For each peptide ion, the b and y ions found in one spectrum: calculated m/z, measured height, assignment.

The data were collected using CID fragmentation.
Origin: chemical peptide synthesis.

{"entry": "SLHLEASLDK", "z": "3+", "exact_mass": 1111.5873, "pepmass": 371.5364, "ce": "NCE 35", "peak_mz": [131.574,147.113,188.116,201.123,226.137,231.632,262.140,267.150,290.658,326.177,338.182,375.224,388.213,426.235,451.266,456.743,462.256,483.748,513.285,533.293,580.309,651.346,662.336,738.378], "y": [2,14,7,16,6,38,37,34,59,50,21,13,7,5,10,63,100,10,38,60,34,26,2,7], "ann": ["y2++","y1+","y3++","b2+","b4++","y4++","y2+","y5++","b5++","b6++","b3+","y3+","y7++","b8++","b4+","y8++","y4+","b9++","y9++","y5+","b5+","b6+","y6+","b7+"]}

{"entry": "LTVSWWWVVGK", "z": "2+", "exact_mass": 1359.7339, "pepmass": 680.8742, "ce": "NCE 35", "peak_mz": [204.134,215.139,303.203,314.207,401.239,402.271,480.758,524.274,573.808,587.319,588.350,624.332,773.398,774.430,959.477,960.509,1047.541,1058.546,1146.609,1157.614,1214.636,1247.657], "y": [19,13,29,3,14,36,4,6,47,13,59,12,13,100,9,63,100,12,82,27,6,4], "ann": ["y2+","b2+","y3+","b3+","b4+","y4+","y7++","y8++","y9++","b5+","y5+","y10++","b6+","y6+","b7+","y7+","y8+","b8+","y9+","b9+","b10+","y10+"]}

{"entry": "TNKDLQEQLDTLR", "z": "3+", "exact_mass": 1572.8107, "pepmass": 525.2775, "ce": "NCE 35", "peak_mz": [175.119,216.098,288.203,309.184,344.193,350.685,373.214,389.251,415.206,437.735,459.220,479.235,501.764,504.278,535.777,558.306,572.304,593.291,615.820,617.362,643.815,679.867,700.362,736.889,745.420,829.405,874.463,957.464], "y": [3,9,5,5,7,10,9,17,23,11,3,61,8,100,14,3,11,12,6,63,4,49,23,10,21,9,13,6], "ann": ["y1+","b2+","y2+","y5++","b3+","b6++","y6++","y3+","b7++","y7++","b4+","b8++","y8++","y4+","b9++","y9++","b5+","b10++","y10++","y5+","b11++","y11++","b6+","y12++","y6+","b7+","y7+","b8+"]}